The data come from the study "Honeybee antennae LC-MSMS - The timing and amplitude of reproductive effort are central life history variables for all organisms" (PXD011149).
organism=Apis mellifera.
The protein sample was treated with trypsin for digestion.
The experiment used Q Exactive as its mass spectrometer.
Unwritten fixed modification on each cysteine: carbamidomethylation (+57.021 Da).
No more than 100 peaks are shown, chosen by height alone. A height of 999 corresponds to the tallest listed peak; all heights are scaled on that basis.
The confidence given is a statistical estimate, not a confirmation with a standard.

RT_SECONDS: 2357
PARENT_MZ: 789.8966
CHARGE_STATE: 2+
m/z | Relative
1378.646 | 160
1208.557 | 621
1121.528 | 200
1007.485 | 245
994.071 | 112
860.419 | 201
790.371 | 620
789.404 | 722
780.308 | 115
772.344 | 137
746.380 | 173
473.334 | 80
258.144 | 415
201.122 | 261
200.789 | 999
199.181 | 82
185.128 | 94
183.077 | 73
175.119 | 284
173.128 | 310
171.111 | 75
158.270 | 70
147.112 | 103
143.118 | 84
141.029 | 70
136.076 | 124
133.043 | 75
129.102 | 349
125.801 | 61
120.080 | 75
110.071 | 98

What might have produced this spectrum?
1. SIGLSNFNSQQIDR 99%

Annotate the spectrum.
120.080 imm(F); 143.118 internal IG-28; 171.111 internal IG; 173.128 a2; 175.119 y1; 201.122 b2; 258.144 b3; 746.380 y6; 860.419 y7; 1007.485 y8; 1121.528 y9; 1208.557 y10

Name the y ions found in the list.
y1, y6, y7, y8, y9 and y10.

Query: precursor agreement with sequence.
Calculated m/z 789.8972 implies an error of -0.7 ppm.

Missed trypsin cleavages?
Zero.